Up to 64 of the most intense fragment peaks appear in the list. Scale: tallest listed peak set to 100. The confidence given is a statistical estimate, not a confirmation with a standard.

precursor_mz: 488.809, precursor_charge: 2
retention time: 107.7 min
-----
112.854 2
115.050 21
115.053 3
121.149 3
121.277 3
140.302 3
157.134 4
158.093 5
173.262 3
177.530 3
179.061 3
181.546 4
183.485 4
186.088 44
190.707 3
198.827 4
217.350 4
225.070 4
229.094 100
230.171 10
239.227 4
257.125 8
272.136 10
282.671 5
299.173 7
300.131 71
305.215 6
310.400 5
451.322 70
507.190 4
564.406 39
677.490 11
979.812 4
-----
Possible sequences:
1. GGANLIK(+304.21) (confidence 0.95)
PTMs: a TMTpro tag on K7
Chemical formula: C37[13C]7H78N10[15N]2O12
Monoisotopic mass: 975.6038 Da
Share of listed intensity explained: 59%
Backbone bonds with an ion: 5 of 6
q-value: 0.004
Protein match: Ubiquitin carboxyl-terminal hydrolase 9X (Usp9x, P70398)
Protein positions: 1454-1460
Order not fixed by the main ion series: none
Matched peaks:
b4+: 300.131
y1+: 451.322
b3+: 186.088
y2+: 564.406
b2+: 115.050
y3+: 677.490
a4+: 272.136
int(ANL): 299.173
cleaved tag: 305.215
a3+: 158.093

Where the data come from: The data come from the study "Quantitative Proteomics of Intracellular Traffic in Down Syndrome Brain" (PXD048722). Organism of origin: Mus musculus. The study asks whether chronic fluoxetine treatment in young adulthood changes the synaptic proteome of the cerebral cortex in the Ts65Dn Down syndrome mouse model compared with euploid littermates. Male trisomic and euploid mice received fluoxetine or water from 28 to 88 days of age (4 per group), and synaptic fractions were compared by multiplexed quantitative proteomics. The proteins underwent trypsin digestion. These spectra were measured on Orbitrap Fusion.